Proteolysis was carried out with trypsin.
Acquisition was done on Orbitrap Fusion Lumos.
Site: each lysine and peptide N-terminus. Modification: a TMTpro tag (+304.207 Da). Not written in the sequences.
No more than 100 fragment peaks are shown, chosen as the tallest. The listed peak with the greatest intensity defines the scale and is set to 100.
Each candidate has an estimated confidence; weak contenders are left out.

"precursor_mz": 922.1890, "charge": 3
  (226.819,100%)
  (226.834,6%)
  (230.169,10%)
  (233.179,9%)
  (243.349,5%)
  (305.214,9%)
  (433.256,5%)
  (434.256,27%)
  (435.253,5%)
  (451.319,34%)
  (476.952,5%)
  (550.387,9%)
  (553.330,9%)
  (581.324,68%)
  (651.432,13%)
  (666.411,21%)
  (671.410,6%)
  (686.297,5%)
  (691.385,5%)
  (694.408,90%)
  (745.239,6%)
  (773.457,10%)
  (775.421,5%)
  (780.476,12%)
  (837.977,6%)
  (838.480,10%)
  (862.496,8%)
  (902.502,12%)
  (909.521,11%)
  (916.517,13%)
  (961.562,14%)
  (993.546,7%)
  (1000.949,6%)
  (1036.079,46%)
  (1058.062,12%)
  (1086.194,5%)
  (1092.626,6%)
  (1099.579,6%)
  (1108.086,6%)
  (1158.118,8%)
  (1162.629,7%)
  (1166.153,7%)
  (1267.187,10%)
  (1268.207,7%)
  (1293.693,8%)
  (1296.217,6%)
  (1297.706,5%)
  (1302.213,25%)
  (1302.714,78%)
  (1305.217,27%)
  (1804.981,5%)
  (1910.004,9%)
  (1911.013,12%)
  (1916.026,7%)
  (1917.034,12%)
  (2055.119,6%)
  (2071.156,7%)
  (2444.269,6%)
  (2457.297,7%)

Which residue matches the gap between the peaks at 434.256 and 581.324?
gap=147.068; residue=phenylalanine (F); residue mass=147.068

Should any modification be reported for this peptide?
Yes. To be listed: deamidation on Q13.

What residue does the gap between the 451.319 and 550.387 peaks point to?
Gap of 99.068 observed, consistent with residue mass 99.068 for valine (V).

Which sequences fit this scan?
EFIPAVEEGFKEQ[Deamidated]TVK
Estimated confidence: 99%
Close rivals: none in contention

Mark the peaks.
ion	m/z
b(3)	694.41
b(2)	581.32
y(13)++	1036.08
y(1)	451.32
b(1)	434.26
a(3)	666.41
b(6)	961.56
prec-NH3+++	916.52
y(3)	651.43
y(10)++	902.50
y(4)	780.48
y(5)	909.52
y(8)++	773.46
y(9)++ isotope	838.48
tag ion	305.21
a(2)	553.33
y(2)	550.39
b(5)	862.50
y(13)	2071.16
y(15)++	1166.15
y(6)++	671.41
b(14)++	1108.09
y(14)++	1092.63
b(14)-NH3++	1099.58
y(9)++	837.98

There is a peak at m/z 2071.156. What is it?
Ion y(13) is the peak at m/z 2071.156: the last 13 residues (PAVEEGFKEQTVK), charge 1+.